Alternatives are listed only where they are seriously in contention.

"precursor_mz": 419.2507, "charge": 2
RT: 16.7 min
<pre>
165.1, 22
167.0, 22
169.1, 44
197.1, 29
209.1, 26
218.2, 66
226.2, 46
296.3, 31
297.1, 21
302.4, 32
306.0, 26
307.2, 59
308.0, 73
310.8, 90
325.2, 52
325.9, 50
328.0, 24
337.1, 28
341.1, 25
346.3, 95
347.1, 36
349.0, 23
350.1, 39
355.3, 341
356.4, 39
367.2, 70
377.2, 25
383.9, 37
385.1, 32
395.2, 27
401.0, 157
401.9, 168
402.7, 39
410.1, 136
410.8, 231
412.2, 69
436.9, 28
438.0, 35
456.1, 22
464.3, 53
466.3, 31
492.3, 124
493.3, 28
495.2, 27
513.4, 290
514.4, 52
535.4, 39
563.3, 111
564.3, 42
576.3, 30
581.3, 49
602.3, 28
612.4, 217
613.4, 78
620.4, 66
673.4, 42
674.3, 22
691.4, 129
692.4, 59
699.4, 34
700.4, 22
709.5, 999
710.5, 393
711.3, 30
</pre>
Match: KPVTGHAK [99%]
Modified residues: none
Formula: C37H64N12O10
Calculated mass: 836.4868 Da
Mass error: +0.0 ppm
Explained intensity: 59%
Interpreted peaks: 218.2 y2, 355.3 y3, 412.2 y4, 513.4 y5, 612.4 y6, 709.5 y7, 226.2 b2, 620.4 b6, 310.8 b6^2, 691.4 b7, 209.1 b2-NH3, 466.3 b5-NH3, 673.4 b7-H2O, 346.3 b7^2 or y7-H2O^2, 410.1 precursor-H2O^2, 356.4 y3 13C, 514.4 y5 13C, 613.4 y6 13C, 710.5 y7 13C

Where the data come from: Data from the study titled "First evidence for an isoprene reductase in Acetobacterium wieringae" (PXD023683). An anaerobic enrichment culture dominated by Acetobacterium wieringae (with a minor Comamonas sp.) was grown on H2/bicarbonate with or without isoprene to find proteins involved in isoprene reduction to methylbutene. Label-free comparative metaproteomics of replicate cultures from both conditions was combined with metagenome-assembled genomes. Recorded for this sample: organism: enrichment culture (Acetobacterium wieringae and Comamonas sp.); material: cells; medium: H2/bicarbonate minimal medium; treatment: isoprene; time: 10 days. Proteolysis: trypsin. Run on Orbitrap Fusion Lumos, fragmented with HCD. MS2 resolution: low (0.5 m/z tolerance).